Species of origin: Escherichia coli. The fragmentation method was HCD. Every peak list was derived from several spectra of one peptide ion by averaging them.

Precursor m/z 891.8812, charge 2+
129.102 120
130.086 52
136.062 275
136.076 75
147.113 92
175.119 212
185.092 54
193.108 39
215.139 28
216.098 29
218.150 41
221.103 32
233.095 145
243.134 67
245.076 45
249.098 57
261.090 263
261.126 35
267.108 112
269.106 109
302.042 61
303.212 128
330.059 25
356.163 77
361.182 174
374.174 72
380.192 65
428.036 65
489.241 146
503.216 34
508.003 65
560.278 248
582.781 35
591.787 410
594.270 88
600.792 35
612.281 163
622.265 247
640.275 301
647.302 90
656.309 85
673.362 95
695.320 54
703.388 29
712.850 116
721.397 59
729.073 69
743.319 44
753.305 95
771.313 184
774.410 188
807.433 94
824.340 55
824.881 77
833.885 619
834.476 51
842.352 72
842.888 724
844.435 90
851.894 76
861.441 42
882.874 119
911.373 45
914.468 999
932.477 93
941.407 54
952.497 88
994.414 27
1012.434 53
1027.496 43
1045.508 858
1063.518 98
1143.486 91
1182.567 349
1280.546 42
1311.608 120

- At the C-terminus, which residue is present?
  R, that is, arginine.

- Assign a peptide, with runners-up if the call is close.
  1. EMLEHMAS[Phospho]TLAQGER (near certain, 98%)

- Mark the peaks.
  - 175.119: y1+ +R
- 361.182: y3+ +GE
- 489.241: y4+ +Q
- 560.278: y5+ +A
- 673.362: y6+ +L
- 774.410: y7+ +T
- 941.407: y8+ +S[Phospho]
- 1143.486: y10+ +MA
- 1280.546: y11+ +H
- 261.090: b2+ +EM
- 374.174: b3+ +L
- 503.216: b4+ +E
- 640.275: b5+ +H
- 771.313: b6+ +M
- 842.352: b7+ +A
- 914.468: y9-H3PO4+
- 1045.508: y10-H3PO4+
- 1182.567: y11-H3PO4+
- 591.787: y11-H3PO4++
- 1311.608: y12-H3PO4+
- 656.309: y12-H3PO4++
- 712.850: y13-H3PO4++
- 356.163: b3-H2O+
- 622.265: b5-H2O+
- 753.305: b6-H2O+
- 824.340: b7-H2O+
- 911.373: b8-H3PO4+
- 233.095: a2+
- 612.281: a5+
- 743.319: a6+
- 842.888: p-H3PO4++
- 882.874: p-H2O++
- 215.139: int. TL
- 243.134: int. LE
- 249.098: int. EH-H2O
- 267.108: int. EH
- 269.106: int. HM
- 380.192: int. LEH

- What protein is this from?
  Integration host factor subunit beta (ihfB, P0A6Y1), residues 28 to 42.

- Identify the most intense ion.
  For m/z 914.468, the assignment is y9-H3PO4+: the last 9 residues (ASTLAQGER), charge 1+ after loss of phosphoric acid.